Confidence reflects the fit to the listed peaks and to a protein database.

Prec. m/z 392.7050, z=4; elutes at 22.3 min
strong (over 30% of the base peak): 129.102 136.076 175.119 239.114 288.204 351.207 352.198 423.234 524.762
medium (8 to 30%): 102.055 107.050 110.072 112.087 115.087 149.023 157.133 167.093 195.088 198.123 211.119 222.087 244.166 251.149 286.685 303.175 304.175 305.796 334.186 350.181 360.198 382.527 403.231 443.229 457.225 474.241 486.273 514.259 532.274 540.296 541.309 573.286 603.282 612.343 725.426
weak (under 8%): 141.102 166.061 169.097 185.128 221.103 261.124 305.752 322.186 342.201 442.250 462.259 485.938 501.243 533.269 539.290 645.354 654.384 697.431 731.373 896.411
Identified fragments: {"175.12": "y_1", "303.18": "y_2", "286.69": "y_4^2+", "351.21": "y_5^2+", "443.23": "y_7^2+", "524.76": "y_8^2+", "350.18": "y_8^3+", "573.29": "y_9^2+", "382.53": "y_9^3+", "239.11": "b_2", "352.20": "b_3", "423.23": "b_4", "442.25": "y_3-17", "342.20": "y_5-18^2+", "221.10": "b_2-18", "334.19": "b_3-18", "211.12": "a_2", "141.10": "int AP-28", "157.13": "int LA-28", "169.10": "int AP", "185.13": "int LA", "251.15": "int HL", "261.12": "int PY", "322.19": "int HLA", "102.06": "immonium E", "110.07": "immonium H", "112.09": "immonium R-17", "136.08": "immonium Y"}
Hits:
1) THLAPYSD(-h2o)ELRQR - 50%
2) THLAPYSDE(-h2o)LRQR - 25%
3) THLAPYS(-h2o)DELRQR - 15%
Protein match: Apolipoprotein A-I (APOA1, P02647)

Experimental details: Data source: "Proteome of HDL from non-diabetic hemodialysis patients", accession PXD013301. Source organism: Homo sapiens. The study characterises the protein composition of HDL particles isolated from plasma of non-diabetic hemodialysis patients and compares it with HDL from healthy potential kidney donors. Label-free quantification identifies HDL proteins that are more or less abundant in hemodialysis patients. Conditions of this sample: material: HDL from plasma; clinical group: healthy control (potential kidney donor). Digestion was done with trypsin. The measurements were made on Q Exactive.